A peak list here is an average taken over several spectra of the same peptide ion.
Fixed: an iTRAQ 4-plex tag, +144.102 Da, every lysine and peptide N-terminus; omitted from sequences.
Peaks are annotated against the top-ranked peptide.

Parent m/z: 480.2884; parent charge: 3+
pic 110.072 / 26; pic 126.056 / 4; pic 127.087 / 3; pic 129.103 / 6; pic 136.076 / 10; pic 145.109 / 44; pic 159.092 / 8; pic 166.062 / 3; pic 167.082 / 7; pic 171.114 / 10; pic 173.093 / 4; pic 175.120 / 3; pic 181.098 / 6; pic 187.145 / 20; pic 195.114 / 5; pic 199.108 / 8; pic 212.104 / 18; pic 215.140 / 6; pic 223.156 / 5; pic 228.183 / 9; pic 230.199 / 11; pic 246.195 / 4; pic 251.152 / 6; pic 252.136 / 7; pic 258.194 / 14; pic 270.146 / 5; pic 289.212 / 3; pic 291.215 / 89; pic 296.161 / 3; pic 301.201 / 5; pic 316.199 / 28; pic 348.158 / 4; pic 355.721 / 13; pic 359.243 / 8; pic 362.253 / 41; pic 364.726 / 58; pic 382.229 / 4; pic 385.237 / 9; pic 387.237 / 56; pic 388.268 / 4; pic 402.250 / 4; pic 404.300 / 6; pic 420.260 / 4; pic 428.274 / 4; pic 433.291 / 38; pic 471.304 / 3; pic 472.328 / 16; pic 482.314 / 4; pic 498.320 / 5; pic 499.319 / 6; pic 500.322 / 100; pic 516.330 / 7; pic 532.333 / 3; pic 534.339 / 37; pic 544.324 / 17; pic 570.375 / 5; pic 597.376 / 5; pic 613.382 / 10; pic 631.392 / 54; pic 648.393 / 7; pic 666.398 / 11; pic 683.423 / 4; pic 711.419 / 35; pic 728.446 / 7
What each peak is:
y1 +K: 291.215
y2 +A: 362.253
y3 +A: 433.291
y4 +T: 534.339
y5 +P: 631.392
y5^2+: 316.199
y6 +P: 728.446
y6^2+: 364.726
b1 +I: 258.194
b2 +E: 387.237
b3 +L: 500.322
b4 +P: 597.376
b5 +N: 711.419
y4-H2O: 516.330
y5-H2O: 613.382
y6-H2O^2+: 355.721
b3-H2O: 482.314
a1: 230.199
a2: 359.243
a3: 472.328
a5: 683.423
int PT-CO: 171.114
int TA: 173.093
int PT-H2O: 181.098
int PP: 195.114
int PT: 199.108
int PN: 212.104
int PTA-H2O: 252.136
int PTA: 270.146
int PPT: 296.161
whole tag: 145.109
Putative peptide: IELPNPPTAAK
Estimated confidence: confident, 99%
Chemical formula: C60[13C]6H111N15[15N]2O18
Theoretical neutral mass: 1437.8435 Da
Share of listed intensity explained: 76%
Cleavages seen: 10 of 10
Stretches of unproven order: none

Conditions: Biological source: Plasmodium falciparum. MS/MS fragmentation: HCD.